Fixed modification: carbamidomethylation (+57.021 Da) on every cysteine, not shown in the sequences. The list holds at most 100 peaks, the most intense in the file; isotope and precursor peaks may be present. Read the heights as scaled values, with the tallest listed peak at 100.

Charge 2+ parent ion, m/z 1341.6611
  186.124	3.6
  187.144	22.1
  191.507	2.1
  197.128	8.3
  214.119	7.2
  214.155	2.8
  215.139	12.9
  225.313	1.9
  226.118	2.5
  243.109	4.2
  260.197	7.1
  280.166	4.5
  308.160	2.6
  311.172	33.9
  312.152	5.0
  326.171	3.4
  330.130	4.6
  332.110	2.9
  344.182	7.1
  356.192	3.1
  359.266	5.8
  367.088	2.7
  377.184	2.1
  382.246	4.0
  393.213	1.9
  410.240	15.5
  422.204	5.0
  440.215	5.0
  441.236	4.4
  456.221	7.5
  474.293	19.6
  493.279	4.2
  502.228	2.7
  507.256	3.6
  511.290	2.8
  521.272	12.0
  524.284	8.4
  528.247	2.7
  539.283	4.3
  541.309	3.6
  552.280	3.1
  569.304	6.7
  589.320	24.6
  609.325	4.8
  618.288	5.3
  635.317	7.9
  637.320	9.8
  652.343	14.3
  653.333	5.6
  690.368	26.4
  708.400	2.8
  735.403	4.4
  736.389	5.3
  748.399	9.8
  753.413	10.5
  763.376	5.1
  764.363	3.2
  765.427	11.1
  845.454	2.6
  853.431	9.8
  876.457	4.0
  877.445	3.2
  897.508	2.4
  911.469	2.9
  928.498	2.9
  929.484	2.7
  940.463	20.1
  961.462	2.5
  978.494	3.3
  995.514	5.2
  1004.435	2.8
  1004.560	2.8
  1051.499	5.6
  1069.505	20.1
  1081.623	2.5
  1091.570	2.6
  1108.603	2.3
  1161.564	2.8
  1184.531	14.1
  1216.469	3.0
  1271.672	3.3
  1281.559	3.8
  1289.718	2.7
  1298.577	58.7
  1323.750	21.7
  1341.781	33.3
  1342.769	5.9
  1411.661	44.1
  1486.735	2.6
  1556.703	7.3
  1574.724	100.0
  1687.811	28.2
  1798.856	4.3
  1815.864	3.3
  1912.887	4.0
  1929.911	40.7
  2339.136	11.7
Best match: TIEPVNVNQIYINDESYTN[Deamidated]DVLK
Confidence in the match: confident
Other contenders: nothing close
Elemental formula: C118H184N28O43 | Calculated monoisotopic mass: 2681.3072 Da | Error: +0.2 ppm | Matched intensity: 74% | Bonds covered: 18 of 22 | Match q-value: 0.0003 | Neutral mass: 2681.308 Da
Labelled peaks: 1574.72: y_13, 1298.58: y_11, 1411.66: y_12, 1929.91: y_16, 311.17: int(PVN), 1687.81: y_14, 690.37: y_6, 589.32: y_5, 187.14: a_2, 1069.51: y_9, 940.46: y_8, 474.29: y_4, 410.24: int(PVNV), 652.34: int(PVNVNQ), 1184.53: y_10, 215.14: b_2, 2339.14: y_20, 753.41: b_7, 637.32: b_6-NH3, 853.43: y_7, 524.28: int(PVNVN), 197.13: b_2-H2O, 456.22: int(NVNQ), 1556.70: y_13-H2O, 214.12: int(VN), 260.20: y_2, 344.18: b_3, 359.27: y_3, 1051.50: y_9-H2O, 736.39: b_7-NH3, 995.51: b_9, 440.22: int(EPVN), 330.13: int(N[Deamidated]DV), 441.24: b_4, 735.40: b_7-H2O, 1798.86: y_15-NH3, 243.11: int(NQ), 1912.89: y_16-NH3, 1281.56: y_11-NH3, 186.12: int(VN-CO), 326.17: b_3-H2O, 978.49: b_9-NH3, 1271.67: b_11, 1815.86: y_15, 356.19: int(NQI), 332.11: int(DES), 1161.56: y_20-NH3++, 1091.57: b_10-NH3, 1108.60: b_10

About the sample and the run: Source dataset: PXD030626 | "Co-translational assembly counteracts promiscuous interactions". The sample originates from Saccharomyces cerevisiae. Recorded for this sample: material: affinity pull-down eluate. Digestion: trypsin. Instrument: Orbitrap Fusion Lumos. Processing: isotope clusters collapsed and converted to charge 1; other peaks left as measured.